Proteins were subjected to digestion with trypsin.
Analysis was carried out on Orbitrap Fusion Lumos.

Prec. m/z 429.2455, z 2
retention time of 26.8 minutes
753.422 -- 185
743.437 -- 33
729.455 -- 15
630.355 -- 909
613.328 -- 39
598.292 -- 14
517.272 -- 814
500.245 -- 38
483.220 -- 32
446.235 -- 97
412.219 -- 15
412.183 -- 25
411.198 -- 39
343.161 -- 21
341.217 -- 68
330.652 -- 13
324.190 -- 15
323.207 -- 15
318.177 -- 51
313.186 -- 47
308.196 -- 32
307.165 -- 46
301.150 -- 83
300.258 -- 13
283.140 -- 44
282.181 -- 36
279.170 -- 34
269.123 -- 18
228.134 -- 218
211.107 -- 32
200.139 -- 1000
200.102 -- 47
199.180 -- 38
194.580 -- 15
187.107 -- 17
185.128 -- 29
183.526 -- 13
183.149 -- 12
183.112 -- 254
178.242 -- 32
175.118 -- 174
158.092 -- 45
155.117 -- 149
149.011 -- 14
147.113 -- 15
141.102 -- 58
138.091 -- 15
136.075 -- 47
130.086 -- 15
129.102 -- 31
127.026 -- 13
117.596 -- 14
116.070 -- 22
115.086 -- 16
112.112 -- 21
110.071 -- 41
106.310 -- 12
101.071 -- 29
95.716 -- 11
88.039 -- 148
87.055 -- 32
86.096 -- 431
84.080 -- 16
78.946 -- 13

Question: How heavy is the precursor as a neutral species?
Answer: 856.476 Da, calculated as (m/z − 1.00728) × 2.

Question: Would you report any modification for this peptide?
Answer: Modifications to report: none.

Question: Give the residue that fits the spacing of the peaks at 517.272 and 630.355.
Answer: The two peaks differ by 113.083; this matches leucine or isoleucine (L/I), residue mass 113.084.

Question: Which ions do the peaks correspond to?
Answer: 86.10 = immonium L/I; 87.06 = a1+; 88.04 = immonium D; 101.07 = immonium Q; 158.09 = y1-NH3+; 175.12 = y1+; 200.14 = a2+; 211.11 = b2-NH3+; 228.13 = b2+; 307.17 = y5-NH3++; 323.21 = b3-H2O+; 324.19 = b3-NH3+; 341.22 = b3+; 343.16 = int DQV; 500.25 = y4-NH3+; 517.27 = y4+; 613.33 = y5-NH3+; 630.36 = y5+; 743.44 = y6+

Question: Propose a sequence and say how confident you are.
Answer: NILDQVR, 0.90

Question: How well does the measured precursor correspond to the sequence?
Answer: Calculated m/z 429.2456 implies an error of -0.3 ppm.

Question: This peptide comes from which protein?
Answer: Alkyl hydroperoxide reductase subunit F (ahpF, A0A424ZBG9), residues 5 to 11.

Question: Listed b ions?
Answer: b2 and b3.

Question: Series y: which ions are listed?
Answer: y1, y4, y5 and y6.